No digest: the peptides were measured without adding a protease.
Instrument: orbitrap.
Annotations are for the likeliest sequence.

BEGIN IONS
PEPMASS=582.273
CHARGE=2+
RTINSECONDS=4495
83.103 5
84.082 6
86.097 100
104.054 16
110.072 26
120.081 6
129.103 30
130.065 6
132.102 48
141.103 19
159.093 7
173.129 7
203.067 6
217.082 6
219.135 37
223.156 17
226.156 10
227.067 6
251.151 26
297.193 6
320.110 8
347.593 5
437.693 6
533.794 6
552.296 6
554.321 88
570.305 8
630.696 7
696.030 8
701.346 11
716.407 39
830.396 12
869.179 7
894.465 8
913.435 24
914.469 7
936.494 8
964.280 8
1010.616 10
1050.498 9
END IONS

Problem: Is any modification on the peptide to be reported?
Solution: No, none to report.

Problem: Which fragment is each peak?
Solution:
y1 +L: 132.102
y2 +S: 219.135
b3 +APK: 297.193
b5 +SW: 570.305
b6 +M: 701.346
b7 +E: 830.396
b5-H2O: 552.296
a2: 141.103
int(DS): 203.067
int(PK): 226.156
imm. K-NH3: 84.082
imm. L/I: 86.097
imm. M: 104.054
imm. W: 159.093

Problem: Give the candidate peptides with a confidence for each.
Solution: APKSWMEDSL
Probability correct: 0.99

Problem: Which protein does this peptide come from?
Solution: Cytoplasmic polyadenylation element-binding protein 4 (CPEB4, Q17RY0), residues 356 to 365.

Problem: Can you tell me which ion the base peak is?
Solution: Peak m/z 86.097 -> imm. L/I: the immonium ion of leucine or isoleucine.

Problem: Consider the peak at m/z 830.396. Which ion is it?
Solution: For m/z 830.396, the assignment is b7: the first 7 residues (APKSWME), charge 1+.